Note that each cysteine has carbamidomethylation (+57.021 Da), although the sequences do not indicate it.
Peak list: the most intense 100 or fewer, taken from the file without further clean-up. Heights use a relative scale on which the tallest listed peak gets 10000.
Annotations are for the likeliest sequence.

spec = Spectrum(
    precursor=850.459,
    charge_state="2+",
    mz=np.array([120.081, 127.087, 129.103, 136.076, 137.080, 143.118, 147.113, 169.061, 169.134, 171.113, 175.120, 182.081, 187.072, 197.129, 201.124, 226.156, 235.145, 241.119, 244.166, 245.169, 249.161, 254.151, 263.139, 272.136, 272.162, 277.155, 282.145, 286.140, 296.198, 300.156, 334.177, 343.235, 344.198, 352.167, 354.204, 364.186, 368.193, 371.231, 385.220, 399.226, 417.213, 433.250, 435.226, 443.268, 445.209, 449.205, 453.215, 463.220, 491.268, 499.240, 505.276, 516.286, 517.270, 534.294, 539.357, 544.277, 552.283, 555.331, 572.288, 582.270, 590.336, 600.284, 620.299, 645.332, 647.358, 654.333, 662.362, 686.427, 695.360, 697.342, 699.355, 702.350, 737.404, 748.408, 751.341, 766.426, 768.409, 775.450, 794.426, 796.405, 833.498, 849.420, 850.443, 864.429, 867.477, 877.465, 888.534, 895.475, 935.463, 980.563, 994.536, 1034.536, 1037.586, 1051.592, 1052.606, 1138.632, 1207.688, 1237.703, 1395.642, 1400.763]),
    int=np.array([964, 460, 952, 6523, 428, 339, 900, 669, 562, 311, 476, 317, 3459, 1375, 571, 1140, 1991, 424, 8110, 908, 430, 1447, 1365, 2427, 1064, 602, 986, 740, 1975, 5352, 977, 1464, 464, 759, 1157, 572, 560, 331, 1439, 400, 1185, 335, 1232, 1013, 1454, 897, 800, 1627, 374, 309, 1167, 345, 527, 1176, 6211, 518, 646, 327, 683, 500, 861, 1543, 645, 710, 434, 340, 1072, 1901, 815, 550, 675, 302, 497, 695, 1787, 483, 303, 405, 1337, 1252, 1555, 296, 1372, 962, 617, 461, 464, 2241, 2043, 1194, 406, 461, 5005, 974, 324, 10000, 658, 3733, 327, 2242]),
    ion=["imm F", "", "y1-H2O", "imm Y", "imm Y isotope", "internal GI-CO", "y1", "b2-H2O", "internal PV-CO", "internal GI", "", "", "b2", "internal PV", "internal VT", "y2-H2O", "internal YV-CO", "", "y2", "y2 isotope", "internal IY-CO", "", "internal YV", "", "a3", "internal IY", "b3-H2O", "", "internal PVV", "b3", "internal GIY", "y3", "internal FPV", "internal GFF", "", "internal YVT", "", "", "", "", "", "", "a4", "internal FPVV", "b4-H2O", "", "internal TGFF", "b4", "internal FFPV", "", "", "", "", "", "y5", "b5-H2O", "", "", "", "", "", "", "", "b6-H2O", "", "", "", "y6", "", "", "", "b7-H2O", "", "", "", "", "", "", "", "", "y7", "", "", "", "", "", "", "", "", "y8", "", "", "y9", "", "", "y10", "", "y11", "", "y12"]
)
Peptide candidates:
- EGIYVTGFFFPVVPK - 99%
Modifications: none; Explained intensity: 66%; Residues the ladder does not order: E1-G2, P11-V12

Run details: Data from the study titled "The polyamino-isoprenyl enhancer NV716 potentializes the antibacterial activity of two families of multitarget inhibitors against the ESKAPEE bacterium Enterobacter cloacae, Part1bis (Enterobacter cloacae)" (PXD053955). The sample was taken from Enterobacter cloacae. Sample details: strain: ATCC 23355; material: cell lysate; extract: streptavidin enrichment of click-labelled proteins. Proteolysis was carried out with trypsin. The mass spectrometer was Q Exactive Plus. Peaks come from MaxQuant's processed lists, in which most multiply charged fragments are given as 1+.